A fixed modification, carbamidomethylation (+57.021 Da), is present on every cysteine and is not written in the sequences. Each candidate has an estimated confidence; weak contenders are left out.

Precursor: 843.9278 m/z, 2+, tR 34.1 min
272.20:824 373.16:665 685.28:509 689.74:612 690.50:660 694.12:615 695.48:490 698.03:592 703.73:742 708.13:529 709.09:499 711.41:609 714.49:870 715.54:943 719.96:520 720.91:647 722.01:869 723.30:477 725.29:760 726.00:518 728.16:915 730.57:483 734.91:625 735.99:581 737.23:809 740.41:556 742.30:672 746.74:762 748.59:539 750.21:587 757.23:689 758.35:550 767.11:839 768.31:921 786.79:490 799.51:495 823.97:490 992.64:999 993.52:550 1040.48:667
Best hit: GPPGPPGSPGSPGVTGPSGK 55%
Peaks accounted for: y18++ 767.11, y12+ 1040.48, y9+ 799.51

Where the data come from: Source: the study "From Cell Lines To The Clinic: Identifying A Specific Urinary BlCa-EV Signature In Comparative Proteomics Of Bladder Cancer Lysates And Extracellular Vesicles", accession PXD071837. Sample organism: Homo sapiens. Peptides were generated by digestion with trypsin. Data were collected with HCD fragmentation on Orbitrap Eclipse. The fragment scans are low resolution (about ±0.5 m/z).